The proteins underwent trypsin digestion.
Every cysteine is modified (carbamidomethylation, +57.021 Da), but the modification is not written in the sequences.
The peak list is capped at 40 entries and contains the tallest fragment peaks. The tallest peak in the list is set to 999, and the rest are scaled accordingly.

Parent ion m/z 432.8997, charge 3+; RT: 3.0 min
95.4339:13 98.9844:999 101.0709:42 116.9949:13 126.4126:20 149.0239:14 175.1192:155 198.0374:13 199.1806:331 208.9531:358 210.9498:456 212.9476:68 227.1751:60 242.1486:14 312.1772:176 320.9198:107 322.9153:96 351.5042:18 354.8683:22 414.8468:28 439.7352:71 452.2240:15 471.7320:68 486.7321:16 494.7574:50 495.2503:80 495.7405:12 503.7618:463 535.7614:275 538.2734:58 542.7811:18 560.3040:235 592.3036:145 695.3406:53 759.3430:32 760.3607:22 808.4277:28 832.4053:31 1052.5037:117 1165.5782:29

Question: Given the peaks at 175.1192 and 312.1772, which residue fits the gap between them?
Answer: A difference of 137.0580 is observed; it matches histidine (H), residue mass 137.0589.

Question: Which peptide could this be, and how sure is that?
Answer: LLQTM[Oxidation]RPEHR - very high

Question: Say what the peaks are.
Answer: 503.7618 is y8-CH4SO++; 199.1806 is a2; 535.7614 is y8++; 560.3040 is y9-CH4SO++; 312.1772 is y2; 175.1192 is y1; 592.3036 is y9++; 1052.5037 is y8-H2O; 439.7352 is y7-CH4SO++; 471.7320 is y7++; 227.1751 is b2; 538.2734 is y4; 101.0709 is immonium Q; 1165.5782 is y9-H2O

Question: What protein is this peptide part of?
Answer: NGG1 protein (SMACR_00331, A0A8S9A4C9), residues 404 to 413.

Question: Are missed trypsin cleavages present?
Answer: Zero missed sites.

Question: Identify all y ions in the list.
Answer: y1, y2, y4, y7, y8 and y9.

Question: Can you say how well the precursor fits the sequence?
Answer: That is an error of +0.3 ppm, since the calculated m/z is 432.8996.